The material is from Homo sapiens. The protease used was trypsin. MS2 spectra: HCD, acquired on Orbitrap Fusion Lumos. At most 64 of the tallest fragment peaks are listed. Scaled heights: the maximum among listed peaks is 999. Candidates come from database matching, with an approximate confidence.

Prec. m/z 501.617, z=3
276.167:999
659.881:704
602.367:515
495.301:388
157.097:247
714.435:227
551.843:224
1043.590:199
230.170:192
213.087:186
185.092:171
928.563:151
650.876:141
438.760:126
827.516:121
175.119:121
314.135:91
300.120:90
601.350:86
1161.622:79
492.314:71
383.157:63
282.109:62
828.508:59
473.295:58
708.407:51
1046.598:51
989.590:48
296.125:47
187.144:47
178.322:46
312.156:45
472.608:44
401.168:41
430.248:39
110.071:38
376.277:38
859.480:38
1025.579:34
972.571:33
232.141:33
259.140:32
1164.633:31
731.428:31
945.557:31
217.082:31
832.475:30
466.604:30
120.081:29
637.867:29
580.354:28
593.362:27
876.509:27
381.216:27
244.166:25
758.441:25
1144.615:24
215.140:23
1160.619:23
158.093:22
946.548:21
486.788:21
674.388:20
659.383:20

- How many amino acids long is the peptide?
  The peptide has 11 residues.

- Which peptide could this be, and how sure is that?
  SPDTILQK[TMT6plex]DTR, firm, 99%

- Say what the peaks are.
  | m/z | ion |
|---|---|
| 157.097 | a2 |
| 158.093 | y1-NH3 |
| 175.119 | y1 |
| 185.092 | b2 |
| 187.144 | int(TI-CO) |
| 213.087 | int(PD) |
| 215.140 | int(TI) |
| 217.082 | int(DT) |
| 230.170 | intact tag |
| 259.140 | y2-NH3 |
| 276.167 | y2 |
| 282.109 | b3-H2O |
| 296.125 | int(PDT-H2O) |
| 300.120 | b3 |
| 314.135 | int(PDT) |
| 383.157 | b4-H2O |
| 401.168 | b4 |
| 430.248 | y5-NH3++ |
| 438.760 | y5++ |
| 472.608 | y10+++ |
| 473.295 | int(K[TMT6plex]D) |
| 486.788 | y6-NH3++ |
| 495.301 | y6++ |
| 551.843 | y7++ |
| 593.362 | y8-H2O++ |
| 601.350 | int(QK[TMT6plex]D) |
| 602.367 | y8++ |
| 650.876 | y9-H2O++ |
| 659.881 | y9++ |
| 708.407 | y10++ |
| 714.435 | int(LQK[TMT6plex]D) |
| 731.428 | y4-NH3 |
| 859.480 | y5-NH3 |
| 876.509 | y5 |
| 972.571 | y6-NH3 |
| 989.590 | y6 |